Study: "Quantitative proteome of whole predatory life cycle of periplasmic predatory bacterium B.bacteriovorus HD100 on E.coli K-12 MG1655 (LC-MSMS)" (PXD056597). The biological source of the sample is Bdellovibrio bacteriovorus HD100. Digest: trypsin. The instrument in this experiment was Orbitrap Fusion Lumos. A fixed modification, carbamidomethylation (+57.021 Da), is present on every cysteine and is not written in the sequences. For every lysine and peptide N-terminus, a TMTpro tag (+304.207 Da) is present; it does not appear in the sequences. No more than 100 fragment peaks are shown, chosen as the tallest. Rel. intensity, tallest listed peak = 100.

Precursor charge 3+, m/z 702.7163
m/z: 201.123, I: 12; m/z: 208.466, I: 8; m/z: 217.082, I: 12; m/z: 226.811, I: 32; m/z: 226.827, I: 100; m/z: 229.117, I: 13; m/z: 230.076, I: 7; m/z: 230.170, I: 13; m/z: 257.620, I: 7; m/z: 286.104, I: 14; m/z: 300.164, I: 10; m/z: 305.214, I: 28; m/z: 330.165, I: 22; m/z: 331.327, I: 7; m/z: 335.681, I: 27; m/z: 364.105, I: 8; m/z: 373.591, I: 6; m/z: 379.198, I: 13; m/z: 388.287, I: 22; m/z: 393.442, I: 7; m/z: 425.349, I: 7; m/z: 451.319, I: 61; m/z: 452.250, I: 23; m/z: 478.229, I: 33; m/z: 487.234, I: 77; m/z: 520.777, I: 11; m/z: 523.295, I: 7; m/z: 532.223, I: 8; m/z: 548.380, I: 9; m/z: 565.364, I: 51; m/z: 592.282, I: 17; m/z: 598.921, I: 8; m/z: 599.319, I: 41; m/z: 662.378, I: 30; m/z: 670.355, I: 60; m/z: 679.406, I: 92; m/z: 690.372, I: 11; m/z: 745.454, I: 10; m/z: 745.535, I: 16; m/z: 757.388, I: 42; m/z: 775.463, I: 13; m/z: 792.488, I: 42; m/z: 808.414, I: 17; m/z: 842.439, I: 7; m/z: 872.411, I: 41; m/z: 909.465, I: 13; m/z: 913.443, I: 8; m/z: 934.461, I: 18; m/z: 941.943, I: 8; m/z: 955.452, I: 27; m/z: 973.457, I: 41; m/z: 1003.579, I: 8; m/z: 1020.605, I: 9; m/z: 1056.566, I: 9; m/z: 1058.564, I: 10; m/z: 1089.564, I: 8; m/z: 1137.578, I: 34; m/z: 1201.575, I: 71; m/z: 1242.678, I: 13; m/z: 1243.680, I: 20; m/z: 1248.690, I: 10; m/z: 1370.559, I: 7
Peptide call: M[+15.9949]FASDTIDILNNK
How sure: 0.99
Also possible: none close
Mods: oxidation on M1 | Chemical formula: C80[13C]14H154N18[15N]4O29S | Calculated mass: 2105.1324 Da | Backbone bonds with an ion: 12 of 12 | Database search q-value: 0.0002 | Protein: PotD protein (potD, Q6MN45) | Position in protein: 205-217 | Organism: Bdellovibrio bacteriovorus | Neutral mass: 2105.127 Da
Explained peaks: 201.123 (internal ID-CO), 217.082 (internal DT), 229.117 (internal ID), 305.214 (tag ion), 330.165 (internal DTI), 451.319 (y1), 452.250 (b1), 565.364 (y2), 599.319 (b2), 662.378 (y3-NH3), 670.355 (b3), 679.406 (y3), 757.388 (b4), 775.463 (y4-NH3), 792.488 (y4), 808.414 (b5-CH4SO), 872.411 (b5), 909.465 (b6-CH4SO), 955.452 (b6-H2O), 973.457 (b6), 1003.579 (y6-NH3), 1020.605 (y6), 1137.578 (b8-CH4SO), 1201.575 (b8)